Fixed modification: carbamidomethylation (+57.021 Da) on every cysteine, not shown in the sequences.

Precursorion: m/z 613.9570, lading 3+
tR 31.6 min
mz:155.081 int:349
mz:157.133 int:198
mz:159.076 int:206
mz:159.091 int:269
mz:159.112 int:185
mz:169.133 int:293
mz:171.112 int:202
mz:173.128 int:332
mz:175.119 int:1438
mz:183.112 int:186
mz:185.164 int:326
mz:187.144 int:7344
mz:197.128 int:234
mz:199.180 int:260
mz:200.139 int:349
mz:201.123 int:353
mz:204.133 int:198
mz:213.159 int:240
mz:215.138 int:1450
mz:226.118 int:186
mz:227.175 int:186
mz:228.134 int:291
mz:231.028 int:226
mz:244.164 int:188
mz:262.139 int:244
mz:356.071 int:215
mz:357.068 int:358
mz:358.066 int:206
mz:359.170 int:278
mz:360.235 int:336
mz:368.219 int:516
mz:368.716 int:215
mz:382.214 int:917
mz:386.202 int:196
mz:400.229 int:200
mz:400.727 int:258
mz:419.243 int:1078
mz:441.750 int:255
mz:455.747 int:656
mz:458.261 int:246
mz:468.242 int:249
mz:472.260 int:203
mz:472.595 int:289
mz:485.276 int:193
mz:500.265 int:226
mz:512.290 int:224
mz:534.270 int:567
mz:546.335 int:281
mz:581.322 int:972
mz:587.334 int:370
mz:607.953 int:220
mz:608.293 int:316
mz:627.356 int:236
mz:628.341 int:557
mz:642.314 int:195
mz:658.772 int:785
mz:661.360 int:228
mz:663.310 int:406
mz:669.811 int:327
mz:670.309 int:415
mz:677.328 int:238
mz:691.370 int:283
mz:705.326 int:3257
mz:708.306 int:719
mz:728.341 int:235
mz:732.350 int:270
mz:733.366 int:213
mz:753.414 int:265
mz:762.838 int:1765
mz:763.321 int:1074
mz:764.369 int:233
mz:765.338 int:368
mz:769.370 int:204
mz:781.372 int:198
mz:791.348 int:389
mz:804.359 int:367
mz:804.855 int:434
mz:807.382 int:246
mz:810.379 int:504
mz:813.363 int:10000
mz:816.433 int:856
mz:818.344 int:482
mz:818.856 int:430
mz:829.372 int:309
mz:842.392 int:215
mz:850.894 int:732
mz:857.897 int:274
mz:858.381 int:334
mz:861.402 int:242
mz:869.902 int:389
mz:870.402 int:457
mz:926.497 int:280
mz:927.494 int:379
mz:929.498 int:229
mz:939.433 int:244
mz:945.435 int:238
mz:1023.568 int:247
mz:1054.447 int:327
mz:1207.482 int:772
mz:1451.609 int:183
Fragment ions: 175.12: y1+, 187.14: a2+, 197.13: b2-H2O+, 215.14: b2+, 419.24: y3+, 534.27: y4+, 607.95: parent-H2O+++, 608.29: parent-H2O+++ M+1, 663.31: y5+, 669.81: y10++, 670.31: y10++ M+1, 705.33: y11++, 762.84: y12++, 804.36: y13-H2O++, 804.86: y13-NH3++, 810.38: y6+, 813.36: y13++, 869.90: y14++, 870.40: y14++ M+1, 1054.45: y8+
Potential peptides:
1. TLTDAQRDEFEDMLR - 0.99
Calculated mass: 1838.8469 Da
Precursor mass error: +1.2 ppm
Neutral mass: 1838.849 Da
Stretches of unproven order: Q6-R7, D8-E9, M13-L14

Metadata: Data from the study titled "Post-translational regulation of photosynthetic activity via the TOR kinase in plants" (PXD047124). organism=Nicotiana benthamiana. Conditions of this sample: material: leaf; treatment: vehicle (DMSO). Proteins were digested with trypsin. The mass spectrometer used was Q Exactive, with HCD as the fragmentation method.